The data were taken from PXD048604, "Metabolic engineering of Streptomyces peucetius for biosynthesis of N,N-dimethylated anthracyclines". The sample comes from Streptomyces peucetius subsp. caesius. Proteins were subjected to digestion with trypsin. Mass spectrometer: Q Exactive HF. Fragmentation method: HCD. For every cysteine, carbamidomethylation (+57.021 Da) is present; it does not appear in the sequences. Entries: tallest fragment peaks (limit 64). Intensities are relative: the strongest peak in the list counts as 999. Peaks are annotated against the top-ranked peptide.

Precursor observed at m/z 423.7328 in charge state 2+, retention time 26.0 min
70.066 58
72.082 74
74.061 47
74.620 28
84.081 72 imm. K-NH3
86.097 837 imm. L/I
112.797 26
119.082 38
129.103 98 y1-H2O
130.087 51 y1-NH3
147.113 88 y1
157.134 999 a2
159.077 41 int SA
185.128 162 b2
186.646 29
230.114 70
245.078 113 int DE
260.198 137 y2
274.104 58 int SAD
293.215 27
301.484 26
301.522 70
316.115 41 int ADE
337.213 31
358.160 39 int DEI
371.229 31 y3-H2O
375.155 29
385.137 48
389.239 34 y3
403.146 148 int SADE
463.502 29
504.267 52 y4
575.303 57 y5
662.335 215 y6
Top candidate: ALSADEIK
Confidence: 99%
Formula: C36H63N9O14; Calculated mass: 845.4494 Da; Mass error: +1.9 ppm; Explained intensity: 84%; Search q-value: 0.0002